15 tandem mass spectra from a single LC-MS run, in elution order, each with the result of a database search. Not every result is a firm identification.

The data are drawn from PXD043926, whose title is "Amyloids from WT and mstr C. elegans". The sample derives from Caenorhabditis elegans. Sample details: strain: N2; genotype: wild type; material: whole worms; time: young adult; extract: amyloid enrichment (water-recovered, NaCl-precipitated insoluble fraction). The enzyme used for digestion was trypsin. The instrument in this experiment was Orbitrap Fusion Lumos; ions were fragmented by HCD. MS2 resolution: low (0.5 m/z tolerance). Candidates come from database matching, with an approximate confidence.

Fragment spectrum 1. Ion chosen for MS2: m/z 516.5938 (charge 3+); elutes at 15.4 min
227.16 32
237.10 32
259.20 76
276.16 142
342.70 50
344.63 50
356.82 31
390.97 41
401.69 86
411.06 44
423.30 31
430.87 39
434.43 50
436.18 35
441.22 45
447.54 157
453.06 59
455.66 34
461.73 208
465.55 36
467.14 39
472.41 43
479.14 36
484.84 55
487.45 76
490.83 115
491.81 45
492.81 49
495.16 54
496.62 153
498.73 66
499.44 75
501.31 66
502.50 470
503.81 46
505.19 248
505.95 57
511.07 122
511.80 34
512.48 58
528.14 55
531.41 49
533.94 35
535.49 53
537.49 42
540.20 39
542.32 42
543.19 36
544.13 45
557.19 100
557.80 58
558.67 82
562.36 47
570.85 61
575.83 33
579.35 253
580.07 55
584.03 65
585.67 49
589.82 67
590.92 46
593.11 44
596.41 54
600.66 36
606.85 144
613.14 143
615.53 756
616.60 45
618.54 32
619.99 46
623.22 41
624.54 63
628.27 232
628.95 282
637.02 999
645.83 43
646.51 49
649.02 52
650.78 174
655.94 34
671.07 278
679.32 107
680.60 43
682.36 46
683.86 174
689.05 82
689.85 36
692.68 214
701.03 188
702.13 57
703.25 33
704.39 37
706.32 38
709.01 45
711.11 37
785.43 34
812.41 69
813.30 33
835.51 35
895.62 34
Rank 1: FQDANK(+43.01)NLGRADR [fairly high]
Mods: carbamylation on K6 | Formula: C63H102N24O22 | Neutral mass: 1546.760 Da
What each peak is: b2 = 276.16, y7^2 = 401.69, y5-NH3 = 557.19, y10^2 = 579.35, y11^2 = 637.02, y12^2 = 701.03

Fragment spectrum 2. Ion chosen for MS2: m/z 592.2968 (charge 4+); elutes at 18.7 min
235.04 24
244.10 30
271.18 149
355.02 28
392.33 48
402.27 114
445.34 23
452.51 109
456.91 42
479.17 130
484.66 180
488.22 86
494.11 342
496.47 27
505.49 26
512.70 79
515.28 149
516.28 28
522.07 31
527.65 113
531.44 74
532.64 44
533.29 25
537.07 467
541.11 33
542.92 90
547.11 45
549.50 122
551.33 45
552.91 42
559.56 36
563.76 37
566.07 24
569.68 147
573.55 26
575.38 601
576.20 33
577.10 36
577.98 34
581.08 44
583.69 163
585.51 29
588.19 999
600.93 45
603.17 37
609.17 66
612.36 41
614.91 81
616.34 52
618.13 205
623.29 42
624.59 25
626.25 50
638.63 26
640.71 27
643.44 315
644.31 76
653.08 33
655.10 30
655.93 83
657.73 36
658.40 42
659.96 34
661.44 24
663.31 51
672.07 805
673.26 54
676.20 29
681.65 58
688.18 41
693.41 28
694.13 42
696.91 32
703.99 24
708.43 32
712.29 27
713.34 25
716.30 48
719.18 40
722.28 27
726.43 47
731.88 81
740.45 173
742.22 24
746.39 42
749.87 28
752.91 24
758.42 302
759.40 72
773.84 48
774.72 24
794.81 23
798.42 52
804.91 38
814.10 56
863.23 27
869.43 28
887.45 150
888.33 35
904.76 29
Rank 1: LRRDLEEANMNHEN(+0.98)QLGGLR [medium]; or LRRDLEEANMNHENQ(+0.98)LGGLR [very low]
Neutral mass: 2365.158 Da
What each peak is (top candidate): y2-NH3 or b4^2 = 271.18, y4 = 402.27, b12^3 = 494.11, y5 = 515.28, y5 isotope = 516.28, b13^3 = 537.07, b9^2 = 549.50, b14^3 = 575.38, precursor-H2O^4 = 588.19, b10^2 = 614.91, b15^3 = 618.13, y6 = 643.44, y6 isotope = 644.31, b16^3 = 655.93, b11^2 = 672.07, b12^2 or y7-H2O = 740.45, y7 = 758.42, y7 isotope = 759.40, y8 = 887.45, y8 isotope = 888.33

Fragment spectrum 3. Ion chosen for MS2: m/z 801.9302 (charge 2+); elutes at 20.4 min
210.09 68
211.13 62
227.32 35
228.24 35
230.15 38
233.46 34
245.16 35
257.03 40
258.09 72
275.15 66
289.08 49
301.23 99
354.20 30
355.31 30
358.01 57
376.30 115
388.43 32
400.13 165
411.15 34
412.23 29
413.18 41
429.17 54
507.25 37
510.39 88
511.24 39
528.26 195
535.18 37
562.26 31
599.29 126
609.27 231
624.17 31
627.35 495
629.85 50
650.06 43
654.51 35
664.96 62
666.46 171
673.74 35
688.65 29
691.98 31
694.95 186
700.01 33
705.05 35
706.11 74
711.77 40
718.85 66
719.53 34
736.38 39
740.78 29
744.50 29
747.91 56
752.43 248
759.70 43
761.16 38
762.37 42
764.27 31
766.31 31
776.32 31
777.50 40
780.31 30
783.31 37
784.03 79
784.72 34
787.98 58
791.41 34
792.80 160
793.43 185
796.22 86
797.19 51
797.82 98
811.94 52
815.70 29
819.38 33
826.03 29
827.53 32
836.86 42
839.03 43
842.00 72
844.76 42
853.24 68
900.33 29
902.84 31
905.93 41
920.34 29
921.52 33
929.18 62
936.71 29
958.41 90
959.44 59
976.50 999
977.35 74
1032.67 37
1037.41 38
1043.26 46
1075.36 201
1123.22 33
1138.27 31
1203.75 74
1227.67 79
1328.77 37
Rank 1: VN(+0.98)GQKVPLTSAMTQK [high]
Mods: deamidation on N2 | Formula: C68H119N19O23S | Neutral mass: 1601.846 Da
What each peak is: y2-NH3 = 258.09, y2 = 275.15, y3 = 376.30, b4 = 400.13, y4 = 507.25, b5-H2O = 510.39, b5 = 528.26, a6 = 599.29, b6-H2O = 609.27, b6 = 627.35, y12^2 = 666.46, y13^2 = 694.95, y14^2 = 752.43, y7 = 766.31, precursor-H2O^2 = 792.80, b8-H2O = 819.38, b9-NH3 = 921.52, y9-H2O = 958.41, y9 = 976.50, y9 isotope = 977.35, y11 = 1203.75, b12 = 1227.67, b13 = 1328.77

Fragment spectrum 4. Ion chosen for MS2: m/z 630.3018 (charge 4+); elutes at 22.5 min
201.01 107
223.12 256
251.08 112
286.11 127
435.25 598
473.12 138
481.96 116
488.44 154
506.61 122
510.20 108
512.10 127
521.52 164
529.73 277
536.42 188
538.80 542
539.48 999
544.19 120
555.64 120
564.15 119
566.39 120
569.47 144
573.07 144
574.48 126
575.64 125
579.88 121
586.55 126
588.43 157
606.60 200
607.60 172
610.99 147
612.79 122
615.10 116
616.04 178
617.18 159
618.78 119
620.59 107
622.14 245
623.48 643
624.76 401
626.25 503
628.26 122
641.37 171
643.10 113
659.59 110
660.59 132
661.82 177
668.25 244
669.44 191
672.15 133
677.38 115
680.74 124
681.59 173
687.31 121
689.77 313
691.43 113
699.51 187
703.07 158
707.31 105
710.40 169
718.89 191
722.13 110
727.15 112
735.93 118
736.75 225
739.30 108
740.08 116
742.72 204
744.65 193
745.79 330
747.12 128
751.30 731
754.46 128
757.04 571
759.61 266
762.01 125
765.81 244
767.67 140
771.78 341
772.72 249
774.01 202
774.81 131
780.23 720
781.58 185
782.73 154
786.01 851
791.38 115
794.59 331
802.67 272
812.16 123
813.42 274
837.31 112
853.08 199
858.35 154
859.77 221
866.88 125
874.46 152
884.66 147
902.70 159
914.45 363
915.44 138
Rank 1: no confident match
Neutral mass: 2517.178 Da

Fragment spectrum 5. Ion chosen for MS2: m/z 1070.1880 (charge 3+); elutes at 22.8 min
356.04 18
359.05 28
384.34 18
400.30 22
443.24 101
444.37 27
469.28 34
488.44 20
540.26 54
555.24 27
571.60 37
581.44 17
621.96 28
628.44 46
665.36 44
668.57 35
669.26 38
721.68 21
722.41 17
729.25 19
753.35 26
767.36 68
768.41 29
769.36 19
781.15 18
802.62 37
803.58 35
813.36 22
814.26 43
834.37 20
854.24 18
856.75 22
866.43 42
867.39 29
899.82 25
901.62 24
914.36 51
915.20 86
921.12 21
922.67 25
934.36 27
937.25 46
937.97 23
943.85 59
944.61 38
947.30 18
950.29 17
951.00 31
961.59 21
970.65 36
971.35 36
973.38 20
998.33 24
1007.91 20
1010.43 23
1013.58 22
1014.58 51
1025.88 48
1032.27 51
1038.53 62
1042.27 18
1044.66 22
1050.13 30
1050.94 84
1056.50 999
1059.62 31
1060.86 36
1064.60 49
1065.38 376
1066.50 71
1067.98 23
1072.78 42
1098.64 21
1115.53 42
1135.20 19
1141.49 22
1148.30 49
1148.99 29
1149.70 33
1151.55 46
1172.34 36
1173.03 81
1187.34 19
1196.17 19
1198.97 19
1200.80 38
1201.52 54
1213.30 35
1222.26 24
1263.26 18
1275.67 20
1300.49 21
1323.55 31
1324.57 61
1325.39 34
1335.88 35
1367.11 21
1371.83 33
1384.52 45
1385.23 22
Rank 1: PPTEDQVVAEEQPNATMETKVTGQGQPK(+43.01)R [fairly high]
Mods: carbamylation on K28 | Formula: C133H218N40O50S | Neutral mass: 3207.542 Da
What each peak is: y3 = 443.24, y3 isotope = 444.37, b5 = 540.26, y5 = 628.44, b7 = 767.36, b7 isotope = 768.41, y7 = 813.36, b8 = 866.43, b8 isotope = 867.39, y9 = 1013.58, b12 = 1323.55, y12 = 1371.83

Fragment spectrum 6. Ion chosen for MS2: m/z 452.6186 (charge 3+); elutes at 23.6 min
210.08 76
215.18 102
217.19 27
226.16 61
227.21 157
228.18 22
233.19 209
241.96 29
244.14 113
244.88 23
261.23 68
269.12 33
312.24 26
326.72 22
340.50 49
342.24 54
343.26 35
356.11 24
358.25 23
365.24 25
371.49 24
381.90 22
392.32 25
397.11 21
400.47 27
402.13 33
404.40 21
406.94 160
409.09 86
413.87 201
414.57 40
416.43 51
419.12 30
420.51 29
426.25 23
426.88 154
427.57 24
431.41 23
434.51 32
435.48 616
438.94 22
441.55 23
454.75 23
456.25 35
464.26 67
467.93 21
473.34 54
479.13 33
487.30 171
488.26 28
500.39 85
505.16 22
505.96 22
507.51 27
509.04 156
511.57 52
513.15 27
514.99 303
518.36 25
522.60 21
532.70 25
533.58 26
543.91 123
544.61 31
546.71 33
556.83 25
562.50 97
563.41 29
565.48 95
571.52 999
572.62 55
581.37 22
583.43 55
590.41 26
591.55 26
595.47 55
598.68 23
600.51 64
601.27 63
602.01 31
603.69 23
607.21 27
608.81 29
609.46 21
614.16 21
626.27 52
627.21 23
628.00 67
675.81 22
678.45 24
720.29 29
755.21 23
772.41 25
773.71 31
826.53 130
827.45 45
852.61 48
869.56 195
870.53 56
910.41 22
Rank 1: LILFPK(+43.01)KASAPK [medium]; or LILFPKK(+43.01)ASAPK [very low]
Neutral mass: 1354.834 Da
What each peak is (top candidate): b2 = 227.21, y2 = 244.14, y4 = 402.13, y8^2 = 435.48, y5 = 473.34, b4 = 487.30, b4 isotope = 488.26, y9^2 = 509.04, y10^2 = 565.48, y7 = 772.41, y8 = 869.56, y8 isotope = 870.53

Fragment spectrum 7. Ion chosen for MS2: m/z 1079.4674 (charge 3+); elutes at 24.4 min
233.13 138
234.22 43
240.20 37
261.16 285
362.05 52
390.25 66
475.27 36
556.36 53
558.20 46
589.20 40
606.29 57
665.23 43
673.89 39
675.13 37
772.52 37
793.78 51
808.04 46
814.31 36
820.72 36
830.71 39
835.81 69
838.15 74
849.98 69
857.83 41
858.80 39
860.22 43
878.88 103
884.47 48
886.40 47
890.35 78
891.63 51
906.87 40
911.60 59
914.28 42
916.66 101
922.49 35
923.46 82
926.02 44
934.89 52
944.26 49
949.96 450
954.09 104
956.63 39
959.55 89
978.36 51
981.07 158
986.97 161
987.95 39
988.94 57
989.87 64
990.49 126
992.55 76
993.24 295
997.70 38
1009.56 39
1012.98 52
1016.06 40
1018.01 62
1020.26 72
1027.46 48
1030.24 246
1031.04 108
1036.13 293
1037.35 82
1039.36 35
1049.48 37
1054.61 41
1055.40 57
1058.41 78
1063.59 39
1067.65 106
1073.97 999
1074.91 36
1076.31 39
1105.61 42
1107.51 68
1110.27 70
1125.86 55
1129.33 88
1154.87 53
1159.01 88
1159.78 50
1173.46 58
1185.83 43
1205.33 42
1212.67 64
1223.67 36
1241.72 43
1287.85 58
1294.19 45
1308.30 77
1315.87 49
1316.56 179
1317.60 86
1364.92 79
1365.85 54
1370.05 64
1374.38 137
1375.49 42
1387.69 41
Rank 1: FLETN(+0.98)GKEGAGASEEEKAEEEADEEGHTEL [fairly high]
Mods: deamidation on N5 | Formula: C133H202N34O60 | Neutral mass: 3235.380 Da
What each peak is: a2 = 233.13, y2 or b2 = 261.16, b3 = 390.25, y5 = 556.36, b5 = 606.29, y7 = 814.31, b18-H2O^2 = 916.66, y27^3 = 949.96, b9-H2O or b27^3 = 959.55, b19-H2O^2 = 981.07, y28^3 or b28^3 = 993.24, b29^3 = 1036.13, b11 = 1105.61, y10 = 1129.33, y22^2 = 1159.01, y23^2 = 1223.67, y25^2 = 1316.56, y12 = 1387.69

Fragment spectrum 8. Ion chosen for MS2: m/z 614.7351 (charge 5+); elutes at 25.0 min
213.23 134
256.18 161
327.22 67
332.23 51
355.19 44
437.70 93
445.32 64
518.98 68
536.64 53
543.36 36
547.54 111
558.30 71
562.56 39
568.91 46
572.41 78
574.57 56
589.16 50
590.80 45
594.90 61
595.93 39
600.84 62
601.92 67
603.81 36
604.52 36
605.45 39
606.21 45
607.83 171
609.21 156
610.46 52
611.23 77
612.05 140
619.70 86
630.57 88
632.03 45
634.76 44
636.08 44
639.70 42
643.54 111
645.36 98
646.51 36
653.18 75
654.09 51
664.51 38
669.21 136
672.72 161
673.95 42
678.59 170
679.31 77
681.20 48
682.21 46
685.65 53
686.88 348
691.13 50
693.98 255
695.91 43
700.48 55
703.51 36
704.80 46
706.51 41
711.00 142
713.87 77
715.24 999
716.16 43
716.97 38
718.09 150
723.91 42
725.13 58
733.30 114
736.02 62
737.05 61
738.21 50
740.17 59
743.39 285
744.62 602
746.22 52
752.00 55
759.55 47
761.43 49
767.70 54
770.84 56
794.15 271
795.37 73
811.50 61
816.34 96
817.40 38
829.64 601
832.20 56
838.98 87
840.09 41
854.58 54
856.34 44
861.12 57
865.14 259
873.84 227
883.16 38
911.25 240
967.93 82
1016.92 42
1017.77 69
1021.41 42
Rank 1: VLIAHRPPEREIWSFGSGYGGNSLLGKK selected as M+1 [high]
Mods: none | Formula: C140H218N40O38 | Neutral mass: 3068.639 Da (M+1 peak)
What each peak is: b2 = 213.23, y3 = 332.23, y4 = 445.32, y11^2 or y16-H2O^3 = 547.54, y5 = 558.30, b16^3 = 630.57, y6 = 645.36, y6 isotope = 646.51, b18^3 = 678.59, y8 = 816.34, y8 isotope = 817.40, y16^2 = 829.64

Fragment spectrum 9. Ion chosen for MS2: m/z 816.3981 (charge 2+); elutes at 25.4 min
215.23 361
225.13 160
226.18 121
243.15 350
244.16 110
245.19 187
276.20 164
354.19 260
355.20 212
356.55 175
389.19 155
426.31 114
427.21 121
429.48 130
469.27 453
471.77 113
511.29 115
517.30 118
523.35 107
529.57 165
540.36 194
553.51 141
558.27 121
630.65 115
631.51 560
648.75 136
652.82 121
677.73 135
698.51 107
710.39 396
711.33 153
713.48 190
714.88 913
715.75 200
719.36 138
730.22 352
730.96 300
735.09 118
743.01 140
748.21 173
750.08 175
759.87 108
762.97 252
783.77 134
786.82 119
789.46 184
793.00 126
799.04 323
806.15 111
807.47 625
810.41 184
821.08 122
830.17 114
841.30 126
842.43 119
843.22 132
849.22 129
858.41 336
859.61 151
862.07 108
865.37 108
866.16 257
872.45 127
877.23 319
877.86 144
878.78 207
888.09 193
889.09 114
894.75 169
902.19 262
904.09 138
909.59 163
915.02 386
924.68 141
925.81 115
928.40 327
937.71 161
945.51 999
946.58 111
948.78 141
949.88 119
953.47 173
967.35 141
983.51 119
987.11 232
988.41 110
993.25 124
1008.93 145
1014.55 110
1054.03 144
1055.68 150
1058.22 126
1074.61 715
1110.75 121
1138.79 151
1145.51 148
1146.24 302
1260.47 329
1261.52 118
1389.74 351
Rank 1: Q(+0.98)LEDAESQVNQLTR [high]
Mods: deamidation on Q1 | Formula: C66H110N20O28 | Neutral mass: 1630.782 Da
What each peak is: a2 = 215.23, b2-H2O = 225.13, b2 = 243.15, y2 = 276.20, b3-H2O = 354.19, y3 = 389.19, b4-H2O = 469.27, y4 = 517.30, b5-H2O = 540.36, b5 = 558.27, y5 = 631.51, y6 = 730.22, precursor-H2O^2 = 807.47, y7 = 858.41, b8 = 902.19, y8 = 945.51, y8 isotope = 946.58, b9-H2O = 983.51, y9 = 1074.61, y10 = 1145.51, y11 = 1260.47, y11 isotope = 1261.52, y12 = 1389.74

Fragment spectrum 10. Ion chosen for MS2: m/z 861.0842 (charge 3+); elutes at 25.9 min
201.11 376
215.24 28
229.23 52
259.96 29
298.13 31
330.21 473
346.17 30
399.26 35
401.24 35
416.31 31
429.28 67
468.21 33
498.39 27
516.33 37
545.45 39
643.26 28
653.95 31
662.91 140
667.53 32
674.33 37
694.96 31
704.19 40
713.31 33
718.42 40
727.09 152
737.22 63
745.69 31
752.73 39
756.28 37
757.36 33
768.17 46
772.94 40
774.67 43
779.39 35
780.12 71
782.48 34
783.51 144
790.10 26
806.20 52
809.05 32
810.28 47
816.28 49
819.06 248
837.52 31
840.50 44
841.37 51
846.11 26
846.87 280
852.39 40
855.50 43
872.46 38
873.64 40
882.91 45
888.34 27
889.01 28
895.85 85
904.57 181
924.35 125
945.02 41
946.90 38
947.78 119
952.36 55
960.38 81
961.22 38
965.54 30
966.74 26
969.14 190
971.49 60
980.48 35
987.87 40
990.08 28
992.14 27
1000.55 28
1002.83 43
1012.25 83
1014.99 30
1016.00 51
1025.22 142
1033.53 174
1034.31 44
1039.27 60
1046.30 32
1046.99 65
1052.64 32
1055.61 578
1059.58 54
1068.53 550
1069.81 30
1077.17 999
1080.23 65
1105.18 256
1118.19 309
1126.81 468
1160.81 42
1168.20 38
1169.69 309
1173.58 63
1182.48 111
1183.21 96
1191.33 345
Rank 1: SLEVSEEK(+43.01)ALQREDSYEEQIR [fairly high]
Mods: carbamylation on K8 | Formula: C107H173N31O43 | Neutral mass: 2580.231 Da
What each peak is: b2 = 201.11, b3 = 330.21, y3 = 416.31, b4 = 429.28, b5 = 516.33, y4 = 545.45, y10^2 = 662.91, y5 = 674.33, y11^2 = 727.09, y12^2 = 783.51, y13^2 = 819.06, y6 = 837.52, y14-H2O^2 or y14-NH3^2 = 895.85, y14^2 = 904.57, y7 = 924.35, y15-H2O^2 or y15-NH3^2 = 960.38, y15^2 = 969.14, y16^2 = 1033.53, y17^2 = 1077.17, y18^2 = 1126.81, y19-H2O^2 or y19-NH3^2 = 1182.48, y19^2 = 1191.33

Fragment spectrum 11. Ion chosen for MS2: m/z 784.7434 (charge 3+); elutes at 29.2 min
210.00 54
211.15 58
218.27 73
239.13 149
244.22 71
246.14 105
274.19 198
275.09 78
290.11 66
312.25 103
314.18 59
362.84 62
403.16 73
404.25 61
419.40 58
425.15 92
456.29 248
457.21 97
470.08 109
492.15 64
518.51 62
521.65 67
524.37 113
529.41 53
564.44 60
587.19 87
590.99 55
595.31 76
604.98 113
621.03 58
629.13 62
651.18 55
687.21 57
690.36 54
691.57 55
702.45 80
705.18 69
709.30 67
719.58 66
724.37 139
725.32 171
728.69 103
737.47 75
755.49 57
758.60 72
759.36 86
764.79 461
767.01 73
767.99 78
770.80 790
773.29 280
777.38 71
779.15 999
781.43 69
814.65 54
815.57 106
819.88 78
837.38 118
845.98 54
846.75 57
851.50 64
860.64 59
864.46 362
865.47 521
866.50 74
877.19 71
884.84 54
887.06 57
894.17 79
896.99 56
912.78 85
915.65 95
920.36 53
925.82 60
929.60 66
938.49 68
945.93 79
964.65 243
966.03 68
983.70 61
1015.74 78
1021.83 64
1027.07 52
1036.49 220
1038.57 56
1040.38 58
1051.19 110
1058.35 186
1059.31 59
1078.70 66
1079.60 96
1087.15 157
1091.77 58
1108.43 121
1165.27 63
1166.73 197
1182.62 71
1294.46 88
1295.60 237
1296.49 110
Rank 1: HTDAVAELTDQLDQLNK(+43.01)AKAK [low]; or HTDAVAELTDQLDQLNKAK(+43.01)AK [very low]
Neutral mass: 2351.208 Da
What each peak is (top candidate): a2 = 211.15, y2 = 218.27, b2 = 239.13, b4 = 425.15, b9^2 = 470.08, b5 = 524.37, b6 = 595.31, y6 = 702.45, b7 = 724.37, y13^2 = 758.60, precursor-H2O^3 = 779.15, y7 = 815.57, b8 = 837.38, b9 = 938.49, y17^2 = 964.65, y20^2 = 1108.43

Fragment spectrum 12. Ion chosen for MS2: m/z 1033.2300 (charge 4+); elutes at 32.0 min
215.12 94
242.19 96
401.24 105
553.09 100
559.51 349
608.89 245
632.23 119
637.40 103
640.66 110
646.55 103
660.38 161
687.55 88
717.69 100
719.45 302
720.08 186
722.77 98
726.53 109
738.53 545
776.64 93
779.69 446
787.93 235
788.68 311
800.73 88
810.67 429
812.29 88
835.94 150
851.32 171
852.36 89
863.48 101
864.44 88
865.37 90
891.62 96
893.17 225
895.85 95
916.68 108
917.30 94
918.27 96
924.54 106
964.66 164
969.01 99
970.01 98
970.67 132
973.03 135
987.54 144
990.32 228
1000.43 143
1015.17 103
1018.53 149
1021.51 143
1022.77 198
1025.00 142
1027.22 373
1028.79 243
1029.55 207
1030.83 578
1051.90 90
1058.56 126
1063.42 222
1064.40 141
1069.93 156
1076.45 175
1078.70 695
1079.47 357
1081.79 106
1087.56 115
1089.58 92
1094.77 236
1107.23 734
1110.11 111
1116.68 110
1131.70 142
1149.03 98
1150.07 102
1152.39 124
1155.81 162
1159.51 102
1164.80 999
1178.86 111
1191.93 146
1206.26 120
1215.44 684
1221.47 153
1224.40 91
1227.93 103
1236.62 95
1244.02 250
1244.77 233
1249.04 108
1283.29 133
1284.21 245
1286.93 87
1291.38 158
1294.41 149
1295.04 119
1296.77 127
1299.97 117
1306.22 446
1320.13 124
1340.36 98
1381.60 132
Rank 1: TLWYDRDITGC(+57.02)C(+57.02)C(+57.02)TNGPNC(+57.02)NLNQVVPRPPINNPGR selected as M+1 [low]; or TLWYDRDITGC(+57.02)C(+57.02)C(+57.02)TN(+0.98)GPNC(+57.02)NLNQVVPRPPINNPGR [low]
Neutral mass: 4128.891 Da (M+1 peak)
What each peak is (top candidate): b2 = 215.12, b3 = 401.24, y10^2 = 559.51, y19^3 = 719.45, y20^3 = 738.53, y14^2 = 779.69, b13^2 = 851.32, y17^2 = 973.03, b16^2 = 987.54, b17-H2O^2 = 1027.22, precursor-H2O^4 = 1028.79, b8 = 1063.42, b8 isotope = 1064.40, y19^2 = 1078.70, y20^2 = 1107.23, b11 = 1381.60

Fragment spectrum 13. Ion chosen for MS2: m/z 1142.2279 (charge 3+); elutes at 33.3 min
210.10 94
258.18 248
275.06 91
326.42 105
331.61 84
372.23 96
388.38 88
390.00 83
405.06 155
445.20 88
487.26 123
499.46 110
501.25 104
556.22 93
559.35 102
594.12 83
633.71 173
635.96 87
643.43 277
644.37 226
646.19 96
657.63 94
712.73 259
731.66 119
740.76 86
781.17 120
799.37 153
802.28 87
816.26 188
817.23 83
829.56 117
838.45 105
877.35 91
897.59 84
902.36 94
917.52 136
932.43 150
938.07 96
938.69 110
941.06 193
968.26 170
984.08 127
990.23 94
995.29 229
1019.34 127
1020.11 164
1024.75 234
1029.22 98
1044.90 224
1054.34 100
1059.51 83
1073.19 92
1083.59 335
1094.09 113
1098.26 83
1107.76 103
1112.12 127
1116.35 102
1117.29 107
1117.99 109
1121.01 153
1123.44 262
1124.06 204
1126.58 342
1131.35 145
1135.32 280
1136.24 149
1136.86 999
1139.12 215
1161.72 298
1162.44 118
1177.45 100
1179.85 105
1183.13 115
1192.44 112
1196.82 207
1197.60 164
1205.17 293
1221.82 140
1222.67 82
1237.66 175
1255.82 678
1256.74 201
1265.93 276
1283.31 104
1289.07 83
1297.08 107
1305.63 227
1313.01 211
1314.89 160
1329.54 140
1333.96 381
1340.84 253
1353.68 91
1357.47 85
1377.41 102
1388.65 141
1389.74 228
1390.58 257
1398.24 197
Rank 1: AWNDSGNAVTSAN(+0.98)VGVQGSEGLLLDTSHPASLQK [medium]
Neutral mass: 3423.662 Da
What each peak is: b2 = 258.18, y2 = 275.06, b3 = 372.23, y3 = 388.38, b4 = 487.26, b5-H2O = 556.22, y6 = 643.43, b8-NH3 = 799.37, b8 = 816.26, b8 isotope = 817.23, y17^2 = 877.35, y18^2 = 941.06, y20^2 = 1019.34, y10 = 1083.59, y22^2 = 1126.58, y23^2 = 1161.72, y11 = 1196.82, y24^2 = 1205.17, y25^2 = 1255.82, y27^2 = 1340.84, b14 = 1388.65

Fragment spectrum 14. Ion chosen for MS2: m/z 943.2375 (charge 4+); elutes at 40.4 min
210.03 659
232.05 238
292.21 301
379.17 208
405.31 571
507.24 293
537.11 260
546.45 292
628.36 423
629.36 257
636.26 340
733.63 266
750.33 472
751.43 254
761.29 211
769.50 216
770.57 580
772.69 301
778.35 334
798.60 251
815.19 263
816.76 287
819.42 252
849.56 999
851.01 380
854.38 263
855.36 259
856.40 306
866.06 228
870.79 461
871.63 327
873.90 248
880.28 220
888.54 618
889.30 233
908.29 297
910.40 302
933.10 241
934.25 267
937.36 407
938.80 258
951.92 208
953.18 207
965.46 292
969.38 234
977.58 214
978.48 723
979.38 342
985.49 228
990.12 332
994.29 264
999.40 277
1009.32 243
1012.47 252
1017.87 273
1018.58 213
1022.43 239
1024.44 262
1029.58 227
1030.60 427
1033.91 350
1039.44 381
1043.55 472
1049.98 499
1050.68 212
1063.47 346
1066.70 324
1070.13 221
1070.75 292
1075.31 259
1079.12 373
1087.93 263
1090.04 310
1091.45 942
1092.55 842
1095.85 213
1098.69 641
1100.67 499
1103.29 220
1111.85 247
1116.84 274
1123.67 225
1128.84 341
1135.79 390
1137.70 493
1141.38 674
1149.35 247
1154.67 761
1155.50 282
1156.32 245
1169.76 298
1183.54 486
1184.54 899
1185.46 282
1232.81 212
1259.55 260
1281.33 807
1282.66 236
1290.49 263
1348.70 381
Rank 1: YKIPQYGITLTEKWNTENQLGTVIEVNEQFGR selected as M+1 [high]
Mods: none | Formula: C170H262N44O53 | Neutral mass: 3768.921 Da (M+1 peak)
What each peak is: y2 = 232.05, b2 = 292.21, y3 = 379.17, b3 = 405.31, y4 = 507.24, y9^2 = 546.45, y5 = 636.26, y6 = 750.33, y6 isotope = 751.43, y7 = 849.56, precursor-H2O^4 = 938.80, y8 = 978.48, y8 isotope = 979.38, b17^2 = 1033.91, y9 = 1091.45, b19^2 = 1154.67, b22^2 = 1290.49, y12 = 1348.70

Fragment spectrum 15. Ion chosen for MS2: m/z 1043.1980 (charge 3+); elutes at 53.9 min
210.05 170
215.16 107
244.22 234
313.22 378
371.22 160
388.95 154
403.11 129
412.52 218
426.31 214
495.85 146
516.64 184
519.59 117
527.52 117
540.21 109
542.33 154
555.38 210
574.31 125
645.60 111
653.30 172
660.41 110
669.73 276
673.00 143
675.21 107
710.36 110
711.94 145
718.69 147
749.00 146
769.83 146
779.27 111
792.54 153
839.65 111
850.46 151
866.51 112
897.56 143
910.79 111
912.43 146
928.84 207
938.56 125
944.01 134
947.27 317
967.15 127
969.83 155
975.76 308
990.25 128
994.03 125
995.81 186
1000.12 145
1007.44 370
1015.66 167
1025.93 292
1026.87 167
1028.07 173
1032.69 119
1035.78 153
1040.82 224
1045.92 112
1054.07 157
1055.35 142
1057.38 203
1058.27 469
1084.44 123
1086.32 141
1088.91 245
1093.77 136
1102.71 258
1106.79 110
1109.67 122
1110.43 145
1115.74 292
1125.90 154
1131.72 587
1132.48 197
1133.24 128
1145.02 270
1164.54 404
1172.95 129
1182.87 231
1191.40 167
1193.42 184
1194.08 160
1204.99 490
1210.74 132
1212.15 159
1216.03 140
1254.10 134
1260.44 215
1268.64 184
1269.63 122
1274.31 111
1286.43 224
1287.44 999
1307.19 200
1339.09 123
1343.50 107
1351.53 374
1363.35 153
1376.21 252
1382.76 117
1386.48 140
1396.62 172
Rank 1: ALQLEYFFTSGEDEVKAWTIQ(+0.98)VGTPAPK selected as M+1 [low]; or ALQLEYFFTSGEDEVKAWTIQVGTPAPK selected as M+2 [low]
Neutral mass: 3126.572 Da (M+1 peak)
What each peak is (top candidate): y2 = 244.22, b3 = 313.22, b4 = 426.31, b5 = 555.38, y14^2 = 749.00, y19^2 = 1007.44, y20^2 or b18^2 = 1058.27, y21^2 = 1131.72, y22^2 = 1204.99, y24^2 = 1351.53